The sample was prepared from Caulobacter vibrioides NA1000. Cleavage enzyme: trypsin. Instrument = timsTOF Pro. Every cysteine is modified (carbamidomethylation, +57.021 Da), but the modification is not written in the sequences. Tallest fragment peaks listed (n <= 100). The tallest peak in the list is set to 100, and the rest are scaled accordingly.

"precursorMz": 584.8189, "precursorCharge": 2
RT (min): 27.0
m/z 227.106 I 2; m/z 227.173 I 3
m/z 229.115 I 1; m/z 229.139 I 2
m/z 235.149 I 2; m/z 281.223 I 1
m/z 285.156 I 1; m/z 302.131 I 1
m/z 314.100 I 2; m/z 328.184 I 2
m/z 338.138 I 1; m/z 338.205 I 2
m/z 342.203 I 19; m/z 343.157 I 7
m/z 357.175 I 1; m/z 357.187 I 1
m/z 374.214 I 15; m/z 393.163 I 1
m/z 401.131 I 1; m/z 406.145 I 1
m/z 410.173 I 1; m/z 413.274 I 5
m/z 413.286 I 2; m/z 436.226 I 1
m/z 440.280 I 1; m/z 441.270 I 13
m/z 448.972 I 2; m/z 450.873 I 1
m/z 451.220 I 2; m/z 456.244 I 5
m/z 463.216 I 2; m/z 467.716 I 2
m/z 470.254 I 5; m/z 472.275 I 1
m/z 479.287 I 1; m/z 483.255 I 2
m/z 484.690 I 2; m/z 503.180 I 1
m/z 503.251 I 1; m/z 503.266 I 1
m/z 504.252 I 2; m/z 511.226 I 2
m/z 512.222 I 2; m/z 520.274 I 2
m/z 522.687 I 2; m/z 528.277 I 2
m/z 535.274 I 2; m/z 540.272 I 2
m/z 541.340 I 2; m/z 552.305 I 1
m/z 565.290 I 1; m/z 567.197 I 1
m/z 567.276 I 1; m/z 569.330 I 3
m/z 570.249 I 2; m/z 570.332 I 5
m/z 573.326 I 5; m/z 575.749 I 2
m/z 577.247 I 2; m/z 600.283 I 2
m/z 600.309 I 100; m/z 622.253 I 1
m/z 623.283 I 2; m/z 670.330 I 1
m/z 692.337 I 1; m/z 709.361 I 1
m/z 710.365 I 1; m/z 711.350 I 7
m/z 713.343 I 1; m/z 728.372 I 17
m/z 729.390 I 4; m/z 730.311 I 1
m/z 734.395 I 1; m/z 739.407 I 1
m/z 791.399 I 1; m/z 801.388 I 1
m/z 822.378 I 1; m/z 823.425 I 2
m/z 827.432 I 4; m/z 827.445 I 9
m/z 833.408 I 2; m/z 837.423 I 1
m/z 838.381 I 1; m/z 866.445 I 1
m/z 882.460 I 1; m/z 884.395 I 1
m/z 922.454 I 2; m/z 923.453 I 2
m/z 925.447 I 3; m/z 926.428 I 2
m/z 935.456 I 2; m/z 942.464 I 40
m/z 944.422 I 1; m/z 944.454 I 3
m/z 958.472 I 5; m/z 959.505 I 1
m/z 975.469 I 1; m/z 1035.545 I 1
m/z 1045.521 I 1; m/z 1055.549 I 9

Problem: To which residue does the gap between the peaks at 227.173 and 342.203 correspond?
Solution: The difference is 115.030, which corresponds to aspartate (D), residue mass 115.027.

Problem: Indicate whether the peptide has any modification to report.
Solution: No reportable modification.

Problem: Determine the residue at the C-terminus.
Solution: Arginine (R).

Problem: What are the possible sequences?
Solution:
#1 ILDVQPEAGAR (confidence 0.99)

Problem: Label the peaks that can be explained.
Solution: 227.173 [b(2)], 328.184 [int. LDV], 342.203 [b(3)], 357.187 [y(4)-NH3], 374.214 [y(4)], 413.274 [a(4)], 441.270 [b(4)], 456.244 [int. LDVQ], 463.216 [y(9)-NH3(2+)], 503.251 [y(5)], 528.277 [y(10)(2+)], 552.305 [b(5)-NH3], 569.330 [b(5)], 600.309 [y(6)], 710.365 [y(7)-H2O], 711.350 [y(7)-NH3], 728.372 [y(7)], 827.432 [y(8)], 925.447 [y(9)-NH3], 942.464 [y(9)], 1055.549 [y(10)]

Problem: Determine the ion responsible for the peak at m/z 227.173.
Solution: The peak at m/z 227.173 is the ion b(2), which here means the first 2 residues (IL), charge 1+.

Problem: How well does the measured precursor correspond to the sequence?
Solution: We calculate m/z 584.8197, so the error is -1.3 ppm.